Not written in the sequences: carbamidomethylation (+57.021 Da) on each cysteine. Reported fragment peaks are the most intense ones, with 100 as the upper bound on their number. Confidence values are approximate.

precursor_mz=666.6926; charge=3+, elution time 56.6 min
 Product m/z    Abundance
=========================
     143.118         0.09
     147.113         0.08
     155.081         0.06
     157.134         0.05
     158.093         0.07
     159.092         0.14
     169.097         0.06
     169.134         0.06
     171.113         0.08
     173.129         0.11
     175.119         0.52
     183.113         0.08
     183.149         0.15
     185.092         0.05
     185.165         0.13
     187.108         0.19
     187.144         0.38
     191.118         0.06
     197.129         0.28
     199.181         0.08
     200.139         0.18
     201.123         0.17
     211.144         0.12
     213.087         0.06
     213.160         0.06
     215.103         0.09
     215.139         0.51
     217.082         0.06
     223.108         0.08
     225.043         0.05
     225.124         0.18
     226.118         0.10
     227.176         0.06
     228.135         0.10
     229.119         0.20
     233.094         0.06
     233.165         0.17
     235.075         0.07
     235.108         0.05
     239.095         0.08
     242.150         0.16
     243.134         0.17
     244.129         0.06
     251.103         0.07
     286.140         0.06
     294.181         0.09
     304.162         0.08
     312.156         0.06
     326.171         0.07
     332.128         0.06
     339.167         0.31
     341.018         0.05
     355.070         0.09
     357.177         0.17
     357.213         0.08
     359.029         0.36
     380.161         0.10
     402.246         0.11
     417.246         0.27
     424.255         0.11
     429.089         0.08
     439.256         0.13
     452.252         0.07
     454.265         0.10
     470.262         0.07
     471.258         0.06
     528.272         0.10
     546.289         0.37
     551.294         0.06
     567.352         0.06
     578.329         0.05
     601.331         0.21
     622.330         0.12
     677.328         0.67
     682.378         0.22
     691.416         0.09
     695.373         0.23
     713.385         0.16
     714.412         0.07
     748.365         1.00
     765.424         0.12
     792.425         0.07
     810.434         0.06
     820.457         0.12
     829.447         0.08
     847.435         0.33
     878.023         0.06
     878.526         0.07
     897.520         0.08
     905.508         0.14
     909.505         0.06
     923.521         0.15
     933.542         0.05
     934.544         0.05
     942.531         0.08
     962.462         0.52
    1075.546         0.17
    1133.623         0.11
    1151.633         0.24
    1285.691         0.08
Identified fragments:
m/z 143.118: int VA-CO
m/z 158.093: y(1)-NH3
m/z 171.113: int VA
m/z 175.119: y(1)
m/z 183.149: int PL-CO
m/z 185.092: int DP-CO
m/z 187.108: int DV-CO
m/z 199.181: int LL-CO
m/z 200.139: int LN-CO
m/z 201.123: int LD-CO
m/z 211.144: int PL
m/z 213.087: int DP
m/z 215.103: int DV
m/z 215.139: a(2)
m/z 225.124: b(2)-H2O
m/z 227.176: int LL
m/z 228.135: int LN
m/z 229.119: int LD
m/z 243.134: b(2)
m/z 244.129: int KD
m/z 286.140: int DVA
m/z 304.162: y(2)
m/z 326.171: int DPL
m/z 332.128: int AME
m/z 339.167: y(5)^2
m/z 357.177: b(3)
m/z 357.213: int IKD
m/z 417.246: y(3)
m/z 439.256: int DPLL
m/z 452.252: b(4)-H2O
m/z 454.265: int IKDP
m/z 470.262: b(4)
m/z 471.258: int NIKD
m/z 546.289: y(4)
m/z 677.328: y(5)
m/z 695.373: b(6)-H2O
m/z 713.385: b(6)
m/z 748.365: y(6)
m/z 792.425: b(7)-H2O
m/z 810.434: b(7)
m/z 847.435: y(7)
m/z 905.508: b(8)-H2O
m/z 923.521: b(8)
m/z 962.462: y(8)
m/z 1075.546: y(9)
m/z 1133.623: b(10)-H2O
m/z 1151.633: b(10)
m/z 1285.691: y(11)
Ranking:
1) ELNIKDPLLDVAMELER	high, 99%
Modifications: none; Molecular formula: C87H148N22O29S; Calculated mass: 1997.0503 Da; Error: +2.8 ppm; Intensity explained: 63%; Backbone bonds with an ion: 14 of 16; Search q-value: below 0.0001; Protein's organism: Aliivibrio salmonicida

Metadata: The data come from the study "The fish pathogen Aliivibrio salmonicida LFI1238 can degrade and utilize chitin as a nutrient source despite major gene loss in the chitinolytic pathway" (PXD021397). Sample from Aliivibrio salmonicida LFI1238. The sample: strain: LFI1238; medium: minimal medium with 1% beta-chitin as sole carbon source; time: mid-exponential phase. Enzyme: trypsin. The instrument was Q Exactive, and the fragmentation method was HCD.